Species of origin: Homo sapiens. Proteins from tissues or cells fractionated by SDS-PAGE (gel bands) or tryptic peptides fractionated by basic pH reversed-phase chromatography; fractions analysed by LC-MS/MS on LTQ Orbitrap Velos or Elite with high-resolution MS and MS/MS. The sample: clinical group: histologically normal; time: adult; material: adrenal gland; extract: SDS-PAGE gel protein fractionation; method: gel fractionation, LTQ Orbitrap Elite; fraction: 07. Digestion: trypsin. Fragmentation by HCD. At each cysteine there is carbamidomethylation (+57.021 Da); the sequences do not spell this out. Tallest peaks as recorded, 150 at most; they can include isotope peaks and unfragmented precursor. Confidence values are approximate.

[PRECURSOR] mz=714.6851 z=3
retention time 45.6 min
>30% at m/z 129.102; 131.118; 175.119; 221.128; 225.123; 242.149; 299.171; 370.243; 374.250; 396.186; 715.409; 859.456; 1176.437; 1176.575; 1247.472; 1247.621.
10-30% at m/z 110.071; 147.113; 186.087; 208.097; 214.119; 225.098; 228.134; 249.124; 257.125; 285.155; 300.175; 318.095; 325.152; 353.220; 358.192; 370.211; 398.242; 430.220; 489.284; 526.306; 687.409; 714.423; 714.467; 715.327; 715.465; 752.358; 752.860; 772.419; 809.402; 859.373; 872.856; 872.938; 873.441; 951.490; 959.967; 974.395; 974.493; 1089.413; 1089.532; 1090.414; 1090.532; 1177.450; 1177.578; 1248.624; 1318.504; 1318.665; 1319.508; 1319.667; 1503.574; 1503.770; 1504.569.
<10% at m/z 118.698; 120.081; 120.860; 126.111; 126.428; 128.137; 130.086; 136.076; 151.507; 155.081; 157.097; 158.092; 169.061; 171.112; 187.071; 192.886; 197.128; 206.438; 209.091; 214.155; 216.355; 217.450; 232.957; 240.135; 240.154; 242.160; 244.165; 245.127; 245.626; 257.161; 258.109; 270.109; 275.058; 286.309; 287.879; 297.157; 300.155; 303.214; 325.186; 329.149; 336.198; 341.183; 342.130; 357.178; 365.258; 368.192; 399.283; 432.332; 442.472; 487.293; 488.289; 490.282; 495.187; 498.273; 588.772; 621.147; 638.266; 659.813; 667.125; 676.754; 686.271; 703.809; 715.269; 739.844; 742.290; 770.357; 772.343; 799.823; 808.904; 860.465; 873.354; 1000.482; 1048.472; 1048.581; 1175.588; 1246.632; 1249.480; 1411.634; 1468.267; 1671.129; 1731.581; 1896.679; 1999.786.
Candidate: LQGVGALGQAASDN[Deamidated]SGPEDAKR (prob. 0.80); or LQGVGALGQ[Deamidated]AASDNSGPEDAKR (prob. 0.10)
Same sequence; the site is what is uncertain.
Observed mass: 2141.033 Da
What each peak is, taking the likeliest candidate:
b3 299.171
b2 242.149
y1 175.119
y3 374.250
b2-NH3 225.123
a4 370.243
int. QGV 285.155
y4 489.284
b4 398.242
int. GQA 257.125
y6^2 358.192
b6 526.306
int. GVG 214.119
y8^2 430.220
int. ALGQ 370.211
int. SDN[Deamidated] 318.095
int. VGA 228.134
b3 M+1 300.175
a2 214.155
y11^2 588.772
y2 303.214
y1-NH3 158.092
int. PED 342.130